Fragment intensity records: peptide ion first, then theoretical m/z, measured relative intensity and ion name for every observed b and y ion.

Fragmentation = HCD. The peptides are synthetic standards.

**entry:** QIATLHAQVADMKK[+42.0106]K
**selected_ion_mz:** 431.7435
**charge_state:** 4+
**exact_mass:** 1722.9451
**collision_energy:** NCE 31
|m/e|I (%)|assignment|
|:---|:---|:---|
|147.113|15|y1|
|223.160|2|y3(2+)|
|242.150|3|b2|
|288.681|100|y4(2+)|
|317.218|46|y2|
|346.194|9|y5(2+)|
|381.713|7|y6(2+)|
|399.885|28|y10(3+)|
|437.580|7|y11(3+)|
|445.313|44|y3|
|471.262|11|y12(3+)|
|494.941|19|y13(3+)|
|495.276|19|y8(2+)|
|530.795|20|y9(2+)|
|576.354|19|y4|
|599.324|34|y10(2+)|
|655.866|11|y11(2+)|
|691.381|37|y5|
|706.390|9|y12(2+)|
|762.418|27|y6|
|861.486|15|y7|
|989.545|2|y8|
|1060.582|4|y9|

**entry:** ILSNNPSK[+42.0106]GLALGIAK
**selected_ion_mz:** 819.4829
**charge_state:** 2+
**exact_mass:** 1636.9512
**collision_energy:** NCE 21
|m/e|I (%)|assignment|
|:---|:---|:---|
|147.113|7|y1|
|218.150|24|y2|
|227.175|16|b2|
|314.207|5|b3|
|331.234|4|y3|
|388.255|29|y4|
|428.250|7|b4|
|501.340|17|y5|
|542.293|40|b5|
|548.840|11|y11(2+)|
|572.377|22|y6|
|605.861|11|y12(2+)|
|639.346|1|b6|
|654.370|3|b13(2+)|
|662.883|15|y13(2+)|
|685.461|4|y7|
|706.399|86|y14(2+)|
|742.482|42|y8|
|746.430|5|b15(2+)|
|762.941|18|y15(2+)|
|896.484|11|b8|
|912.588|9|y9|
|953.505|1|b9|
|999.620|7|y10|
|1066.589|6|b10|
|1096.672|100|y11|
|1137.626|7|b11|
|1210.715|18|y12|
|1250.710|10|b12|
|1307.732|4|b13|
|1324.758|6|y13|
|1411.790|17|y14|
|1420.816|10|b14|
|1491.853|4|b15|

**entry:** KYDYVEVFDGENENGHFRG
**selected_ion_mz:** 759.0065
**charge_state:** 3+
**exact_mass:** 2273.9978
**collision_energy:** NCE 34
|m/e|I (%)|assignment|
|:---|:---|:---|
|204.100|5|b3(2+)|
|232.140|35|y2|
|258.638|22|y4(2+)|
|287.148|20|y5(2+)|
|292.166|14|b2|
|335.166|2|b5(2+)|
|344.170|15|y6(2+)|
|379.209|80|y3|
|399.687|22|b6(2+)|
|407.193|34|b3|
|408.691|3|y7(2+)|
|465.712|18|y8(2+)|
|516.268|38|y4|
|530.234|5|y9(2+)|
|558.745|17|y10(2+)|
|570.256|25|b4|
|573.289|75|y5|
|616.258|11|y11(2+)|
|669.324|45|b5|
|687.332|100|y6|
|689.792|15|y12(2+)|
|739.326|5|y13(2+)|
|794.844|5|b13(2+)|
|798.367|75|b6|
|803.848|2|y14(2+)|
|816.375|43|y7|
|853.382|2|y15(2+)|
|897.435|48|b7|
|930.418|51|y8|
|1044.504|6|b8|
|1059.460|9|y9|
|1100.490|8|b18(2+)|
|1116.482|43|y10|
|1159.531|5|b9|
|1216.552|5|b10|
|1231.509|28|y11|
|1345.595|5|b11|
|1378.577|14|y12|